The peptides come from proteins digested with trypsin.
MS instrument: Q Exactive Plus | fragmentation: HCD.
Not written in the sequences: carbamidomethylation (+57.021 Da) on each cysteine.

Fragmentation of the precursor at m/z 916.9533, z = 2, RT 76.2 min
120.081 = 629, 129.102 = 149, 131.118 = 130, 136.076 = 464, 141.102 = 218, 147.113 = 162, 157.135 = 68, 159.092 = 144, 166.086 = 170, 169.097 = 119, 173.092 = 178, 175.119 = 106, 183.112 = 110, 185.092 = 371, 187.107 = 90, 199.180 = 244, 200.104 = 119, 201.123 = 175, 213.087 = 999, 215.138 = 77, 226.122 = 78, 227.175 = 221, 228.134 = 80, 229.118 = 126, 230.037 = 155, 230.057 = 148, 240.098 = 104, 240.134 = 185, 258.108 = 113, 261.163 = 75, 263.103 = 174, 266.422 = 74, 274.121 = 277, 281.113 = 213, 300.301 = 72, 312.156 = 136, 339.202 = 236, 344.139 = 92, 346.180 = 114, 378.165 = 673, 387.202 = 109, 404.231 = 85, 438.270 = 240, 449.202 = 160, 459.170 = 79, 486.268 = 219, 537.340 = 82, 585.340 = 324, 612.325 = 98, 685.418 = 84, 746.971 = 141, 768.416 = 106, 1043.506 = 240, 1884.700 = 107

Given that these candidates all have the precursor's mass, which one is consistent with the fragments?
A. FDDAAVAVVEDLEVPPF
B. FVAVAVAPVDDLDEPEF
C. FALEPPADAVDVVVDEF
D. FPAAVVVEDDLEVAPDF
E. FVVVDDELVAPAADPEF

D (FPAAVVVEDDLEVAPDF).

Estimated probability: 99%
Interpreted peaks: 120.081 [imm. F]; 166.086 [y1]; 240.134 [internal-PAA]; 263.103 [y2-18]; 281.113 [y2]; 339.202 [internal-PAAV]; 378.165 [y3]; 387.202 [b4]; 438.270 [internal-PAAVV]; 449.202 [y4]; 459.170 [internal-VEDD]; 486.268 [b5]; 537.340 [internal-PAAVVV]; 585.340 [b6]; 1043.506 [b10]